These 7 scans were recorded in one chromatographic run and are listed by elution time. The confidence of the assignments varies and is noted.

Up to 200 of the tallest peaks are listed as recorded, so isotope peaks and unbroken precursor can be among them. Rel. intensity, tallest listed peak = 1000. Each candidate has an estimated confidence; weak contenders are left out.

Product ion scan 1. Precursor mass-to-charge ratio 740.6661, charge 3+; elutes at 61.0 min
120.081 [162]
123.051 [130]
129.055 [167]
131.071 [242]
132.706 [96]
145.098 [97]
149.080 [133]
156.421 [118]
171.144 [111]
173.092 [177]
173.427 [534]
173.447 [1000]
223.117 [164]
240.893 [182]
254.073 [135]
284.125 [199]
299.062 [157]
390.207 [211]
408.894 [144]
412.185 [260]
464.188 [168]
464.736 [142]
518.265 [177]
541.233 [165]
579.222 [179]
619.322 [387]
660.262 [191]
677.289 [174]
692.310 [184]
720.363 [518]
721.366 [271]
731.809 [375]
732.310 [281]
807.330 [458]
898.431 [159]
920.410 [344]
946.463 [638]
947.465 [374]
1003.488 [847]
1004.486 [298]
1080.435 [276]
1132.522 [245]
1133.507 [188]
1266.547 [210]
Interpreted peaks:
390.207,y4
518.265,y5
619.322,y6
720.363,y7
946.463,y9
1003.488,y10
1132.522,y11
173.092,b2
677.289,b6
464.736,y9-H2O^2+
660.262,b6-NH3
145.098,a2
284.125,int(PGE)
412.185,int(PGEQ)
120.081,immonium F
721.366,y7 isotope
947.465,y9 isotope
1004.486,y10 isotope
Possible sequences:
  TAFQDNPGEQEGPETTQSAGR: 0.90
Modifications: none; Measured neutral mass: 2218.976 Da; Order not fixed by the main ion series: T1-A2, F3-N6, P7-Q10, P13-E14, S18-R21

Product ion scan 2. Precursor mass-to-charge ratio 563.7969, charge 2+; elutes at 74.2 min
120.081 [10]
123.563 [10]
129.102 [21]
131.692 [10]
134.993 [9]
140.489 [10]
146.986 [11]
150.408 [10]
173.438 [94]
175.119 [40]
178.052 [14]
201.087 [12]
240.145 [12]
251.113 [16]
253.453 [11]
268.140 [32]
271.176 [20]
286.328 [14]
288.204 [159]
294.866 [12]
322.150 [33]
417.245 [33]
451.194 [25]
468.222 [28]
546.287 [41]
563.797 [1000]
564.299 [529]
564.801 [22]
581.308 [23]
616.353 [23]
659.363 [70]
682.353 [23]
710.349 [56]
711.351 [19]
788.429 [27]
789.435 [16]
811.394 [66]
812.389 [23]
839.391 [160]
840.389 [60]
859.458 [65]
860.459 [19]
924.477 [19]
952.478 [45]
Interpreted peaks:
175.119,y1
288.204,y2
417.245,y3
546.287,y4
659.363,y5
788.429,y6
859.458,y7
268.140,b2
468.222,b4
581.308,b5
710.349,b6
839.391,b7
952.478,b8
271.176,y2-NH3
251.113,b2-NH3
322.150,b3-NH3
451.194,b4-NH3
240.145,a2
682.353,a6
811.394,a7
924.477,a8
563.797,p^2+
201.087,int(AE)
564.299,p^2+ isotope
564.801,p^2+ 2nd isotope
711.351,b6 isotope
789.435,y6 isotope
840.389,b7 isotope
860.459,y7 isotope
Possible sequences:
  (-17.03)-QRAELEELR: 0.99
Modifications: cyclisation to pyroglutamate on the N-terminus; Measured neutral mass: 1125.579 Da; Order not fixed by the main ion series: Q1-R2

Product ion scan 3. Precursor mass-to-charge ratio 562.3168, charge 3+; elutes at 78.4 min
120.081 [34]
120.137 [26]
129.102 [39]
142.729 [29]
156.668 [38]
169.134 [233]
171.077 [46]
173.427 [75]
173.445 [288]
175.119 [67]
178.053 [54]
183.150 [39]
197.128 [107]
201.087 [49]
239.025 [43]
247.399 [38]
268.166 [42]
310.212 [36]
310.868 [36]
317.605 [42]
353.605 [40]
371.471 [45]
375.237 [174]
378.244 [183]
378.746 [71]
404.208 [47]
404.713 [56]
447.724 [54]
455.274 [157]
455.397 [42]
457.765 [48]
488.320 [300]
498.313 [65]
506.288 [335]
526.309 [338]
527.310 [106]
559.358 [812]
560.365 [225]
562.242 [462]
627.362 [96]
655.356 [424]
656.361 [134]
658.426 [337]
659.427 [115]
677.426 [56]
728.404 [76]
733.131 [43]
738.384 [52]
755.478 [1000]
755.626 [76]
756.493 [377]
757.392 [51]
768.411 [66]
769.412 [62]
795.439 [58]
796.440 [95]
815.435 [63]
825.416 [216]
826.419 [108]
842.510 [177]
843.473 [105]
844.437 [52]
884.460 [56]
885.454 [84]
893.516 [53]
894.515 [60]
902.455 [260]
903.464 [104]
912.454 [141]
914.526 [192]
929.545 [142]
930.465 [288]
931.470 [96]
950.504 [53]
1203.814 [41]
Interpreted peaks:
175.119,y1
375.237,y3
488.320,y4
559.358,y5
658.426,y6
755.478,y7
378.244,y7^2+
842.510,y8
929.545,y9
455.274,b4
526.309,b5
655.356,b6
930.465,b9
825.416,b8-H2O
912.454,b9-H2O
498.313,a5
627.362,a6
169.134,int(PV-CO)
197.128,int(PV)
201.087,int(AE)
268.166,int(PVA)
378.746,y7^2+ isotope
527.310,b5 isotope
560.365,y5 isotope
656.361,b6 isotope
659.427,y6 isotope
826.419,b8-H2O isotope
931.470,b9 isotope
Possible sequences:
  RQGLAETSSPVAISLR: 0.99
Modifications: none; Measured neutral mass: 1683.929 Da; Order not fixed by the main ion series: R1-L4, S14-L15

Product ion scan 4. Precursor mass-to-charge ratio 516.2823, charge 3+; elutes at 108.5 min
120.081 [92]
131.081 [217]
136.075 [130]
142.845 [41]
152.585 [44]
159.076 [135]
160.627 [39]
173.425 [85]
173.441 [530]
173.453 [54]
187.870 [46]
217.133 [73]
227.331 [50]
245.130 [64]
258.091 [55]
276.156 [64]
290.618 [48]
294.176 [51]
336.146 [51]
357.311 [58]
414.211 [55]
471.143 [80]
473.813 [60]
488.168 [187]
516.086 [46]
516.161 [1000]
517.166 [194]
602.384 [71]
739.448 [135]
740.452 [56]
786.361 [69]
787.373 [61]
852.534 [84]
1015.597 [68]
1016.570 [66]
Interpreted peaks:
602.384,y6
739.448,y7
852.534,y8
1015.597,y9
159.076,b2
131.081,a2
136.075,immonium Y
740.452,y7 isotope
Possible sequences:
  SAELMYLHAVLATK: 0.90
Modifications: none; Measured neutral mass: 1545.825 Da; Order not fixed by the main ion series: S1-A2, E3-M5, A9-K14

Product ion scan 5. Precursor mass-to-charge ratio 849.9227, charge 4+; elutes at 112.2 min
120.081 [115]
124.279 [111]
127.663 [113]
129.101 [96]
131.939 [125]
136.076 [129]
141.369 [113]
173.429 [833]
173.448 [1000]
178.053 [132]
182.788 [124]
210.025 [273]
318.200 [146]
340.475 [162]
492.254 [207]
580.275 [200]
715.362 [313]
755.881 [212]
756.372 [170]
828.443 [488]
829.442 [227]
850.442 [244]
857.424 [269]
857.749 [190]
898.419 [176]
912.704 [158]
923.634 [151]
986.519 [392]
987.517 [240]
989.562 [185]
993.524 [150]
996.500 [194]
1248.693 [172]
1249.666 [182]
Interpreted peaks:
492.254,y4
986.519,y8
715.362,b7
828.443,b8
580.275,int(PPAGQE)
120.081,immonium F
136.076,immonium Y
829.442,b8 isotope
987.517,y8 isotope
Possible sequences:
  KGC(+57.02)GLQALPPAGQEPVVQEC(+57.02)YQPFHLPGYR: 0.60
Measured neutral mass: 3395.662 Da

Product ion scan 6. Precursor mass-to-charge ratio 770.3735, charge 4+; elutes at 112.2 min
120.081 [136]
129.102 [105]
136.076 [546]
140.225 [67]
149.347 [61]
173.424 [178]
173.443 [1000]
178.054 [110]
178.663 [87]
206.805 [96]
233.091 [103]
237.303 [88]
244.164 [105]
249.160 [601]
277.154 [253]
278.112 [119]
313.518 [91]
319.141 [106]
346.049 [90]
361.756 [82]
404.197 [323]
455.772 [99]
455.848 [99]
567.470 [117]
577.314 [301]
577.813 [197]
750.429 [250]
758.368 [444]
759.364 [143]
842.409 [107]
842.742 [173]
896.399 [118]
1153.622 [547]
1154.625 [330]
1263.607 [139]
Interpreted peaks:
404.197,y3
758.368,y6
1153.622,y10
577.314,y10^2+
842.409,y22^3+
277.154,b2
129.102,y1-H2O
249.160,a2
278.112,int(YN)
136.076,immonium Y
577.813,y10^2+ isotope
842.742,y22^3+ isotope
1154.625,y10 isotope
Possible sequences:
  YLYNPDMDNQKLEDSVPGIKPWAPC(+57.02)K: 0.60
Measured neutral mass: 3077.465 Da

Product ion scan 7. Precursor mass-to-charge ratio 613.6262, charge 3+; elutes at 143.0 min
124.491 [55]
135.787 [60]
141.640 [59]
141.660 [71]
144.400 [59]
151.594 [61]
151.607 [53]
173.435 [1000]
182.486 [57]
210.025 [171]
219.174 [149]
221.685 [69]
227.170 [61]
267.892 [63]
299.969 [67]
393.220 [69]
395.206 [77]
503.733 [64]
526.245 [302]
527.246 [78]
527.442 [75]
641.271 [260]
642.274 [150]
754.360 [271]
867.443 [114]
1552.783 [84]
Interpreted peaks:
395.206,y3
526.245,y4
641.271,y5
754.360,y6
867.443,y7
527.246,y4 isotope
642.274,y5 isotope
Possible sequences:
  MNANPLEAMLLDMGYR: 0.90
Modifications: none; Measured neutral mass: 1837.857 Da; Order not fixed by the main ion series: M1-M9, G14-R16

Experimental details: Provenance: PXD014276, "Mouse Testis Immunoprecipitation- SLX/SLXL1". Source species: Mus musculus. Immunoprecipitation of SLX/SLXL1 from mouse testis lysate followed by mass spectrometry. Testes from wild type, Slx knockout, Slxl1 knockout and double knockout males were compared to identify interacting proteins. Sample conditions: material: testis lysate; treatment: SLX/SLXL1 antibody immunoprecipitation. Enzyme used for proteolysis: trypsin. Fragmentation method: HCD.